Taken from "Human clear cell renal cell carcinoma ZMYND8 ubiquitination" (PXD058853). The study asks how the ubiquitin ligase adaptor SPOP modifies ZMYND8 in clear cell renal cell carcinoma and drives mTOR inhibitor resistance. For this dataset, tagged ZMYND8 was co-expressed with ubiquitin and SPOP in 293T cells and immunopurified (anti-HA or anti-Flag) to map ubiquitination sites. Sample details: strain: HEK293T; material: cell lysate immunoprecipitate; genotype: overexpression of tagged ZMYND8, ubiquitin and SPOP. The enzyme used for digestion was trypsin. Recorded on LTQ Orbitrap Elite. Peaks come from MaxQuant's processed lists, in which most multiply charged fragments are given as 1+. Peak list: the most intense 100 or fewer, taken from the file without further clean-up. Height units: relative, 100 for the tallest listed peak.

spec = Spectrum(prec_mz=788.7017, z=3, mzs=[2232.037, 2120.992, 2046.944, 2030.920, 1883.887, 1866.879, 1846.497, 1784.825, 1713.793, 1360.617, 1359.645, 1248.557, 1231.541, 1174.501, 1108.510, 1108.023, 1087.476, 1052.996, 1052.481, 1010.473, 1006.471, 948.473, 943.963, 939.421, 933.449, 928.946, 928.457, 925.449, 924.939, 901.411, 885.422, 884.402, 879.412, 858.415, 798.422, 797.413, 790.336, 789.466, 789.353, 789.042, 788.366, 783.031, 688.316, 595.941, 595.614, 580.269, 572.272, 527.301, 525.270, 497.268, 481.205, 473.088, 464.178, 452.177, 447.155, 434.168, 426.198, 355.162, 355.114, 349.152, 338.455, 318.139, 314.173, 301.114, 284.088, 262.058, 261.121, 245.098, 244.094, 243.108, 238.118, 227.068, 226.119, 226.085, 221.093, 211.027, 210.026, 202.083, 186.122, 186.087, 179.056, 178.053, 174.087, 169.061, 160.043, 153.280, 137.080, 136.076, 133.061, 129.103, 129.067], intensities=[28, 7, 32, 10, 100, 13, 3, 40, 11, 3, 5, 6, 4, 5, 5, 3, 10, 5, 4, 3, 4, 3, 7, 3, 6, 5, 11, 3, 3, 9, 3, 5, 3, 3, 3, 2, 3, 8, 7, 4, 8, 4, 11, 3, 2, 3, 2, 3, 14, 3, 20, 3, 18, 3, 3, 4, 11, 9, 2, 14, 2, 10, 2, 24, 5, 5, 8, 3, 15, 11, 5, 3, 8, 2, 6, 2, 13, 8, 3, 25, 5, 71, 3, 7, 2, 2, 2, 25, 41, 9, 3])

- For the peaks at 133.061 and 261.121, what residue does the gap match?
  That is a gap of 128.060, so it matches glutamine (Q) (residue mass 128.059).

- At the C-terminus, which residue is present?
  Asparagine [N].

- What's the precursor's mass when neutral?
  A neutral mass of 2363.083 Da follows from (m/z − 1.00728) × 3.

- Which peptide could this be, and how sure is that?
  NSSYVHGGVDASGKPQEAVYGQN
Posterior probability: 99%

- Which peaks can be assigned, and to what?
  133.06 [y1]; 136.08 [immonium Y]; 137.08 [immonium Y+i]; 174.09 [a2]; 186.09 [int GQ]; 186.12 [int GK]; 202.08 [b2]; 221.09 [int YG]; 226.12 [int PQ]; 243.11 [y2-18]; 244.09 [y2-17]; 245.10 [y2-17+i]; 261.12 [y2]; 301.11 [y3-17]; 318.14 [y3]; 349.15 [int YGQ]; 355.16 [int PQE]; 426.20 [int PQEA]; 434.17 [b4-18]; 452.18 [b4]; 464.18 [y4-17]; 481.21 [y4]; 525.27 [int PQEAV]; 580.27 [y5]; 688.32 [b6]; 783.03 [precursor-17^3]; 884.40 [b9-17]; 901.41 [b9]; 933.45 [b19-18^2]; 1052.48 [b21^2]; 1087.48 [b11]; 1108.02 [b22-17^2]; 1174.50 [b12]; 1231.54 [b13]; 1359.65 [b14]; 1713.79 [b17]; 1784.83 [b18]; 1866.88 [b19-17]; 1883.89 [b19]; 2046.94 [b20]; 2232.04 [b22]

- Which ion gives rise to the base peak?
  Identity of m/z 1883.887: b19 - the first 19 residues (NSSYVHGGVDASGKPQEAV), charge 1+.

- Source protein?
  Ras GTPase-activating protein-binding protein 2 (G3BP2, Q9UN86), residues 37 to 59.